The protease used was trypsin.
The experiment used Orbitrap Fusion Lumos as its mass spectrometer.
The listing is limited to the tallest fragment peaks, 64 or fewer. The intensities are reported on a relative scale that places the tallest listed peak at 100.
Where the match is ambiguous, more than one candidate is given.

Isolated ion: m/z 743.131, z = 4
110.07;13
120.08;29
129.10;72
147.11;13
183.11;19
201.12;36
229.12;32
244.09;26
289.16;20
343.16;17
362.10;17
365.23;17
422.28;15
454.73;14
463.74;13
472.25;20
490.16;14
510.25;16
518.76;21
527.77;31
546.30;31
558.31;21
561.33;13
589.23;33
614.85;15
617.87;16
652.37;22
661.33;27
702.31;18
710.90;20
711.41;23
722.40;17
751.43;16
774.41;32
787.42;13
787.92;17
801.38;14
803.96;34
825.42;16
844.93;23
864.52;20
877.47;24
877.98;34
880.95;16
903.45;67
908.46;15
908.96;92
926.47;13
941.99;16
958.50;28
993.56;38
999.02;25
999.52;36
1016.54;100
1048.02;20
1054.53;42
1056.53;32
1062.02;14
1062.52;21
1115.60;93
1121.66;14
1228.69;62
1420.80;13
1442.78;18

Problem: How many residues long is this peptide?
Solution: The peptide has 26 residues.

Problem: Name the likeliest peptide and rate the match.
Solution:
  VKHPSEFTQVGADMDVIVLEIDKENR - 98%

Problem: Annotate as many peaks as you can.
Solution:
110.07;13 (immonium H)
120.08;29 (immonium F)
129.10;72 (?)
147.11;13 (?)
183.11;19 (?)
201.12;36 (?)
229.12;32 (?)
244.09;26 (int EN)
289.16;20 (y2+)
343.16;17 (?)
362.10;17 (int DMD)
365.23;17 (b3+)
422.28;15 (?)
454.73;14 (b8-H2O++)
463.74;13 (b8++)
472.25;20 (?)
490.16;14 (?)
510.25;16 (?)
518.76;21 (b9-H2O++)
527.77;31 (b9++)
546.30;31 (y4+)
558.31;21 (y9++)
561.33;13 (?)
589.23;33 (?)
614.85;15 (y10++)
617.87;16 (?)
652.37;22 (?)
661.33;27 (y5+)
702.31;18 (?)
710.90;20 (?)
711.41;23 (?)
722.40;17 (?)
751.43;16 (?)
774.41;32 (y6+)
787.42;13 (y13++)
787.92;17 (y13++ isotope)
801.38;14 (?)
803.96;34 (?)
825.42;16 (b7+)
844.93;23 (y14++)
864.52;20 (?)
877.47;24 (?)
877.98;34 (?)
880.95;16 (?)
903.45;67 (y7+)
908.46;15 (b8-H2O+)
908.96;92 (y16++)
926.47;13 (b8+)
941.99;16 (?)
958.50;28 (y17++)
993.56;38 (?)
999.02;25 (?)
999.52;36 (y8-NH3+)
1016.54;100 (y8+)
1048.02;20 (?)
1054.53;42 (b9+)
1056.53;32 (?)
1062.02;14 (?)
1062.52;21 (?)
1115.60;93 (y9+)
1121.66;14 (?)
1228.69;62 (y10+)
1420.80;13 (?)
1442.78;18 (y12+)
Apparently also in the isolation window: LDNEM[+15.9949]SVADLKELVTEFKK (3+, m/z 742.38): y1+ 147.11, b2+ 229.12, b3+ 343.16, y3+ 422.28, y5+ 652.37, y6+ 751.43, y7+ 864.52, y8+ 993.56, y9+ 1121.66, y12+ 1420.80